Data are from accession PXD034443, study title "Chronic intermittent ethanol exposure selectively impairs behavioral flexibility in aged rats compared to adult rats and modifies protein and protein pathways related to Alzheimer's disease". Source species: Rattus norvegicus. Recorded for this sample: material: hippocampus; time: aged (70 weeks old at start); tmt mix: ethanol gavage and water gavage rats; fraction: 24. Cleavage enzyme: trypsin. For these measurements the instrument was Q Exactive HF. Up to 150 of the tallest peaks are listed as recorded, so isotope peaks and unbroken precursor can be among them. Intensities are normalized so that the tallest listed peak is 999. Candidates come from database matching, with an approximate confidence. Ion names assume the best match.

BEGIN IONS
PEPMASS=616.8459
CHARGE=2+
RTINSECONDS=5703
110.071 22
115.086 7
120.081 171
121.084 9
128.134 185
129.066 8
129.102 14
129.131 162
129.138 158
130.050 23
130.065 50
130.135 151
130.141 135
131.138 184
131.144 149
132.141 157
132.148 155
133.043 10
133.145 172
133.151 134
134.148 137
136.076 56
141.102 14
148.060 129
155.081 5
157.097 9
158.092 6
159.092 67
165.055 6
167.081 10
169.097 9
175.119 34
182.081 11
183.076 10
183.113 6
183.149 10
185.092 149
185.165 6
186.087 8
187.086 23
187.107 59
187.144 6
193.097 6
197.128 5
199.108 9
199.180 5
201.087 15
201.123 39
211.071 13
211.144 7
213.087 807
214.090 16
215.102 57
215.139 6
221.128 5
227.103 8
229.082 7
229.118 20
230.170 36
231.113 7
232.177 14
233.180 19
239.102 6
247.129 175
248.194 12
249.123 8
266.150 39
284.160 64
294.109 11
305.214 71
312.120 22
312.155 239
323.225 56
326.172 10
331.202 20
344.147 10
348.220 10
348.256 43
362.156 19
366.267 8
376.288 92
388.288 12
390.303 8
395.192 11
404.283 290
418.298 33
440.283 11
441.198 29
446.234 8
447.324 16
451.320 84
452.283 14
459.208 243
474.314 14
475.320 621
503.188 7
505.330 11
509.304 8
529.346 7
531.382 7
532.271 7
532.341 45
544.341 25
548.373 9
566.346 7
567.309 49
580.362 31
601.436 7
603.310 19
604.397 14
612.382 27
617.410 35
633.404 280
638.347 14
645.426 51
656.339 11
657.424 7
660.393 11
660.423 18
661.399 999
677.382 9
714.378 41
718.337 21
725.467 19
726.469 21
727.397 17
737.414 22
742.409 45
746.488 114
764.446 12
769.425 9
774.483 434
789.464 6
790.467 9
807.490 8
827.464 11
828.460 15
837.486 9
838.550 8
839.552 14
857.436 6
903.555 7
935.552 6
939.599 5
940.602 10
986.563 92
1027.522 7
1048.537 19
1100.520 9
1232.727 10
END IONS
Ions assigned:
y1: 148.060
y2: 247.129
y3: 362.156
y4: 459.208
b1: 404.283
b2: 475.320
b3: 661.399
b4: 774.483
b6: 986.563
y1-H2O: 130.050
y2-H2O: 229.118
y3-H2O: 344.147
y4-H2O: 441.198
a1: 376.288
a2: 447.324
a3: 633.404
a4: 746.488
int IP-CO: 183.149
int PD-CO: 185.092
int DV-CO: 187.107
int IP: 211.144
int PD: 213.087
int DV: 215.102
int PDV: 312.155
int IPD: 326.172
imm(W): 159.092
tag ion: 305.214
tag reporter: 128.134
tag reporter: 129.131
tag reporter: 129.138
tag reporter: 130.135
tag reporter: 130.141
tag reporter: 131.138
tag reporter: 131.144
tag reporter: 132.141
tag reporter: 132.148
tag reporter: 133.145
tag reporter: 133.151
tag reporter: 134.148
int PD isotope: 214.090
Putative peptide: [+304.2071]-VAWIPDVE, 0.99
Mods: a TMTpro tag on the N-terminus
Precursor error: -0.1 ppm
Backbone bonds with an ion: 7 of 7
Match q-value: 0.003
Source protein: Secretogranin-2 (Scg2, P10362)
Protein positions: 483-490
Taxon: Rattus norvegicus
Observed mass: 1231.677 Da
Stretches of unproven order: none